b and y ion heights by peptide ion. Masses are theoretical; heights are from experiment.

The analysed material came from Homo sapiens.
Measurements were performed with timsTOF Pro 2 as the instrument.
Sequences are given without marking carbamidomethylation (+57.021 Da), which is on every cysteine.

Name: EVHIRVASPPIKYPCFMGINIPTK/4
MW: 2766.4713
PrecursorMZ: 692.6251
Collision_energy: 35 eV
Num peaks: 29
345.21 49 y3
366.18 32 b3
446.75 47 b8 2+
458.30 38 y4
479.26 45 b4
543.81 38 b10 2+
572.34 15 y5
600.35 40 b11 2+
635.36 30 b5
639.32 78 y11 2+
664.40 27 b12 2+
685.42 32 y6
720.85 55 y12 2+
734.43 52 b6
742.45 95 y7
745.93 47 b13 2+
805.47 33 b7
873.49 24 y8
874.47 42 b15 2+
889.97 46 y15 2+
892.50 100 b8
938.50 26 y16 2+
948.00 62 b16 2+
1020.55 46 y9
1042.03 33 b18 2+
1155.60 46 b20 2+
1199.69 32 b11
1260.67 49 b22 2+
1277.64 31 y11

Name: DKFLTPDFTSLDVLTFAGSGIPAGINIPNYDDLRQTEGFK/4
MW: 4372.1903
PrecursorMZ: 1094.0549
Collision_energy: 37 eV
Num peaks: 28
244.13 38 b2
294.18 32 y2
391.20 45 b3
504.28 67 b4
604.80 32 y10 2+
605.33 40 b5
709.35 42 y6
791.88 61 y13 2+
817.41 34 b7
847.44 67 b15 2+
848.42 23 y14 2+
905.44 54 y15 2+
920.97 73 b16 2+
956.49 57 b17 2+
985.00 62 b18 2+
1028.52 72 b19 2+
1057.03 64 b20 2+
1074.54 70 y19 2+
1113.57 100 b21 2+
1131.08 50 y20 2+
1159.59 72 y21 2+
1162.10 37 b22 2+
1203.11 62 y22 2+
1231.62 62 y23 2+
1267.14 55 y24 2+
1340.67 44 y25 2+
1391.20 65 y26 2+
1447.74 67 y27 2+

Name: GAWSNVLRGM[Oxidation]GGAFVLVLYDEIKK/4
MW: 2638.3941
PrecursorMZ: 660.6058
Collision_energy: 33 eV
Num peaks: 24
388.29 29 y3
398.22 15 y6 2+
402.18 12 b4
442.74 100 b8 2+
504.29 50 y8 2+
517.33 33 y4
560.83 48 y9 2+
573.28 42 b11 2+
610.37 44 y10 2+
615.29 10 b6
632.36 34 y5
637.31 56 b13 2+
719.42 17 y12 2+
760.38 18 b15 2+
795.42 27 y6
884.47 33 b8
908.51 52 y7
1007.58 36 y8
1013.06 29 y18 2+
1062.60 32 y19 2+
1119.62 65 y20 2+
1120.66 12 y9
1163.14 11 y21 2+
1219.73 25 y10

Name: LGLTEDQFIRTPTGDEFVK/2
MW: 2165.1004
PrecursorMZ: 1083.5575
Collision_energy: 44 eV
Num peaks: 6
522.29 69 y4
629.31 97 b6
892.44 76 y8
904.44 79 b8
1017.53 100 b9
1262.67 10 y11

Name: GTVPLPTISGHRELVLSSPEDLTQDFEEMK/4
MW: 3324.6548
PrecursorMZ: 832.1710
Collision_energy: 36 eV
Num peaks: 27
278.15 14 y2
407.20 75 y3
463.70 70 y7 2+
468.28 56 b5
514.22 62 y8 2+
536.24 37 y4
570.77 57 y9 2+
666.38 54 b7
673.36 57 b13 2+
683.31 43 y5
741.33 100 y12 2+
779.44 56 b15 2+
784.84 42 y13 2+
798.33 49 y6
879.50 46 b17 2+
923.02 46 b18 2+
923.52 55 b10
926.39 28 y7
990.98 82 y17 2+
1027.44 39 y8
1036.06 40 b20 2+
1093.58 27 b21 2+
1140.52 28 y9
1150.12 33 b22 2+
1200.64 62 b23 2+
1255.55 13 y10
1274.11 20 y22 2+

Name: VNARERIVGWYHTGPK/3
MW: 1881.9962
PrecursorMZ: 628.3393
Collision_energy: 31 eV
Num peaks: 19
214.12 40 b2
301.19 85 y3
402.23 54 y4
469.78 100 b8 2+
498.29 63 b9 2+
539.29 98 y5
570.30 35 b5
657.36 59 y11 2+
672.86 44 b11 2+
702.36 20 y6
721.88 48 y12 2+
741.39 48 b12 2+
791.92 54 b13 2+
820.43 55 b14 2+
835.45 91 y14 2+
868.95 88 b15 2+
945.46 28 y8
1044.53 30 y9
1344.72 34 b11

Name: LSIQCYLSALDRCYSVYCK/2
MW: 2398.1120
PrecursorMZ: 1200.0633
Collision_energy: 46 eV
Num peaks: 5
442.27 99 b4
470.21 70 y3
656.31 96 y5
1135.50 100 y8
1264.62 94 b11

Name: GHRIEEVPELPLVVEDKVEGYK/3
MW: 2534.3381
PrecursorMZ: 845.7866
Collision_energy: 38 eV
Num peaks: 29
361.68 15 b6 2+
411.22 37 b7 2+
459.74 100 b8 2+
524.26 62 b9 2+
580.81 44 b10 2+
583.31 52 y10 2+
629.33 42 b11 2+
685.88 33 b12 2+
688.38 52 y12 2+
722.36 26 b6
723.40 42 y6
735.41 54 b13 2+
744.92 37 y13 2+
821.43 44 b7
838.43 25 y7
849.46 37 b15 2+
857.97 27 y15 2+
906.98 42 b16 2+
907.50 37 y16 2+
967.47 21 y8
1020.56 44 b18 2+
1047.52 36 b9
1066.54 44 y9
1085.08 62 b19 2+
1160.61 22 b10
1165.61 4 y10
1195.12 45 b21 2+
1278.69 15 y11
1375.75 29 y12

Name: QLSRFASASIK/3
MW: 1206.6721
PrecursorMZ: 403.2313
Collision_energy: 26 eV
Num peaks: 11
347.23 77 y3
418.27 100 y4
440.26 60 y8 2+
483.77 61 y9 2+
505.30 90 y5
576.34 65 y6
723.40 19 y7
790.42 76 b7
861.46 29 b8
879.50 78 y8
948.49 59 b9